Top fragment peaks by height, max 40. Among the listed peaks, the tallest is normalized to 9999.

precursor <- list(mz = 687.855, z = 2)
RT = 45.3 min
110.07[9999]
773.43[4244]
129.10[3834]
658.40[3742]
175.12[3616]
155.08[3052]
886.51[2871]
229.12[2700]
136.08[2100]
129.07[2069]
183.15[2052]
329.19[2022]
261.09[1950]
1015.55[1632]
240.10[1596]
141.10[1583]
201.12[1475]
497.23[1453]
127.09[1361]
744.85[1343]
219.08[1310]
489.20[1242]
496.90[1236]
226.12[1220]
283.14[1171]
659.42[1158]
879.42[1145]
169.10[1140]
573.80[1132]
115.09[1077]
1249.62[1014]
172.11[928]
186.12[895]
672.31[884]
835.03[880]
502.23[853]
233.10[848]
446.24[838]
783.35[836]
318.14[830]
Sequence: LDMEIDGQK[Carbamidomethyl]LR - moderate, 70%
Measured neutral mass: 1373.695 Da
Peaks accounted for: y1+ (175.12), y5+ (658.40), y6+ (773.43), y7+ (886.51), y8+ (1015.55), y9++ (573.80), b2+ (229.12), b4+ (489.20), a2+ (201.12)

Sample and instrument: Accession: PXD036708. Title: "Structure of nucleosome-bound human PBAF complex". Biological source: Homo sapiens. Conditions of this sample: strain: Expi293F; material: purified recombinant PBAF complex bound to acetylated nucleosome; treatment: DSS cross-linking with ADP-BeF3. The peptides result from digestion with trypsin. For these measurements the instrument was Q Exactive and fragmentation was done by HCD.